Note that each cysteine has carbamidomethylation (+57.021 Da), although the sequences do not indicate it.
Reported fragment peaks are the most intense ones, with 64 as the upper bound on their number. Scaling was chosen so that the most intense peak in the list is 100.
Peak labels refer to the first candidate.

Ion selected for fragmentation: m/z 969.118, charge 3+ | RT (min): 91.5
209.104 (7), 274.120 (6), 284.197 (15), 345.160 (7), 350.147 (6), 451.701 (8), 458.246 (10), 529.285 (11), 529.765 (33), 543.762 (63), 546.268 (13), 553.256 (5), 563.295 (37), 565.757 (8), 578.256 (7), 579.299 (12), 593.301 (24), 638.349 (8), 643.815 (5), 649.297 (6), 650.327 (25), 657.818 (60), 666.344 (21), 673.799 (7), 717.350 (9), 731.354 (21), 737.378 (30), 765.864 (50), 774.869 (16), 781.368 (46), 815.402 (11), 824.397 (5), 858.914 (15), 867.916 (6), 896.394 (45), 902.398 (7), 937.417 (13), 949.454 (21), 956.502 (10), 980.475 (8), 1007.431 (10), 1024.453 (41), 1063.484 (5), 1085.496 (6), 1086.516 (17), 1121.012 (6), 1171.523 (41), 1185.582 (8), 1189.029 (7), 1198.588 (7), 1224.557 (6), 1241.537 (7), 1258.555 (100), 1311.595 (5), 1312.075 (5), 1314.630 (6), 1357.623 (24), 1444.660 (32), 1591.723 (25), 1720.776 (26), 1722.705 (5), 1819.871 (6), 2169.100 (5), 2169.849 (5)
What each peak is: nothing assigned
Top candidate: none found
Neutral mass: 2904.332 Da

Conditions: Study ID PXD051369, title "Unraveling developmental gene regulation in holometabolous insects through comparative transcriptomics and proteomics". Biological source: Bombyx mori. Experimental condition: material: whole animal; time: egg, freshly laid (white); stage: egg. The sample was digested using trypsin. MS2 spectra: HCD, acquired on Orbitrap Exploris 480.